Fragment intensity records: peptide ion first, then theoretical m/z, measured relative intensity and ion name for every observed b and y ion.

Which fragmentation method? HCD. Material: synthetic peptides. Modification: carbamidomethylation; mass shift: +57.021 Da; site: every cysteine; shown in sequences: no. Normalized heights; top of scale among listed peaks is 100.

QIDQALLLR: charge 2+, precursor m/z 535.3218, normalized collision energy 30
175.119:27 = y(1);
242.150:17 = b(2);
288.203:33 = y(2);
357.177:18 = b(3);
357.237:1 = y(6)^2;
401.287:60 = y(3);
414.751:2 = y(7)^2;
485.235:2 = b(4);
514.371:55 = y(4);
556.273:2 = b(5);
585.408:65 = y(5);
713.467:29 = y(6);
828.494:100 = y(7);
941.578:7 = y(8)

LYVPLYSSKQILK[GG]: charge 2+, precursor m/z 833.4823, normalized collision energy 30
261.156:43 = y(1);
277.155:100 = b(2);
374.240:19 = y(2);
376.223:9 = b(3);
473.276:3 = b(4);
487.324:3 = y(3);
540.806:3 = y(8)^2;
586.360:2 = b(5);
597.348:2 = y(9)^2;
615.382:3 = y(4);
645.874:52 = y(10)^2;
695.409:12 = y(11)^2;
743.477:5 = y(5);
749.423:2 = b(6);
830.509:8 = y(6);
1080.605:32 = y(8);
1179.641:3 = b(10);
1193.689:8 = y(9);
1290.742:56 = y(10);
1292.725:3 = b(11);
1389.810:2 = y(11);
1405.809:2 = b(12)

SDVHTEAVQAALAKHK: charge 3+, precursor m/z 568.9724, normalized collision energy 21
147.113:38 = y(1);
284.172:63 = y(2);
302.135:75 = b(3);
334.216:12 = y(6)^2;
433.764:38 = y(8)^2;
439.194:25 = b(4);
483.304:50 = y(4);
484.228:50 = b(9)^2;
519.746:88 = b(10)^2;
555.265:63 = b(11)^2;
583.338:38 = y(11)^2;
596.388:50 = y(5);
611.807:38 = b(12)^2;
633.862:100 = y(12)^2;
667.425:38 = y(6);
702.391:88 = y(13)^2;
738.462:63 = y(7);
779.902:38 = b(15)^2;
839.389:50 = b(8);
967.448:12 = b(9)

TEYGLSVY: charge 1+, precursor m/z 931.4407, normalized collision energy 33
182.081:11 = y(1);
231.098:100 = b(2);
281.150:15 = y(2);
368.182:7 = y(3);
394.161:28 = b(3);
451.182:75 = b(4);
481.266:2 = y(4);
564.266:19 = b(5);
651.298:8 = b(6);
701.350:3 = y(6)

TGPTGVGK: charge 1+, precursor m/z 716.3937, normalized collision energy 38
147.113:100 = y(1);
204.134:80 = y(2);
256.129:82 = b(3);
303.203:34 = y(3);
360.224:76 = y(4);
414.198:56 = b(5);
513.267:23 = b(6);
558.325:48 = y(6);
615.346:35 = y(7)

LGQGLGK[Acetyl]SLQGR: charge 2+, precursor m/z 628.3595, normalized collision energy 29
171.113:9 = b(2);
175.119:3 = y(1);
232.140:23 = y(2);
299.171:16 = b(3);
356.193:19 = b(4);
360.199:15 = y(3);
365.714:1 = y(6)^2;
394.225:2 = y(7)^2;
450.767:3 = y(8)^2;
469.277:6 = b(5);
473.283:11 = y(4);
479.277:4 = y(9)^2;
526.298:3 = b(6);
543.307:14 = y(10)^2;
560.315:49 = y(5);
571.817:11 = y(11)^2;
696.404:2 = b(7);
730.421:16 = y(6);
787.442:100 = y(7);
900.526:21 = y(8);
957.548:62 = y(9);
1024.579:2 = b(10);
1085.606:4 = y(10);
1142.628:7 = y(11)

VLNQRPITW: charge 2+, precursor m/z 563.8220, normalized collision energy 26
205.097:31 = y(1);
213.160:30 = b(2);
306.145:38 = y(2);
327.203:5 = b(3);
354.711:1 = b(6)^2;
411.253:2 = b(7)^2;
455.261:2 = b(4);
457.746:10 = y(7)^2;
461.777:12 = b(8)^2;
514.288:10 = y(8)^2;
516.282:11 = y(4);
611.362:14 = b(5);
672.383:12 = y(5);
800.441:16 = y(6);
821.499:35 = b(7);
914.484:100 = y(7);
922.547:36 = b(8);
1027.568:12 = y(8)

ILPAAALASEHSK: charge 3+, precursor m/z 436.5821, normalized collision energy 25
227.175:24 = b(2);
234.145:4 = y(2);
294.143:2 = y(5)^2;
329.661:2 = y(6)^2;
371.204:4 = y(3);
386.203:1 = y(7)^2;
421.722:1 = y(8)^2;
457.241:5 = y(9)^2;
492.759:5 = y(10)^2;
500.246:2 = y(4);
537.340:1 = b(6);
541.285:100 = y(11)^2;
587.278:9 = y(5);
597.828:4 = y(12)^2;
658.315:13 = y(6);
771.400:7 = y(7);
842.437:5 = y(8);
913.474:9 = y(9);
984.511:4 = y(10)

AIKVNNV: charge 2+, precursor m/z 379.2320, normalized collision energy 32
118.086:53 = y(1);
185.128:43 = b(2);
232.129:18 = y(2);
263.671:3 = b(5)^2;
313.223:16 = b(3);
346.172:18 = y(3);
412.292:58 = b(4);
445.241:6 = y(4);
526.335:38 = b(5);
573.336:100 = y(5);
640.378:25 = b(6);
686.420:8 = y(6)

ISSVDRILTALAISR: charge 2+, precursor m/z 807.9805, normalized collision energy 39
175.119:96 = y(1);
201.123:25 = b(2);
262.151:23 = y(2);
288.155:8 = b(3);
375.235:8 = y(3);
442.764:5 = b(8)^2;
446.272:13 = y(4);
493.287:4 = b(9)^2;
502.251:5 = b(5);
528.806:10 = b(10)^2;
557.359:100 = y(10)^2;
559.356:15 = y(5);
585.348:5 = b(11)^2;
630.393:24 = y(6);
658.352:24 = b(6);
664.406:7 = y(12)^2;
707.922:9 = y(13)^2;
731.441:57 = y(7);
751.438:6 = y(14)^2;
771.436:10 = b(7);
844.525:67 = y(8);
884.520:6 = b(8);
957.609:51 = y(9);
1056.605:48 = b(10);
1169.689:30 = b(11);
1240.726:43 = b(12);
1353.810:6 = b(13);
1440.842:12 = b(14)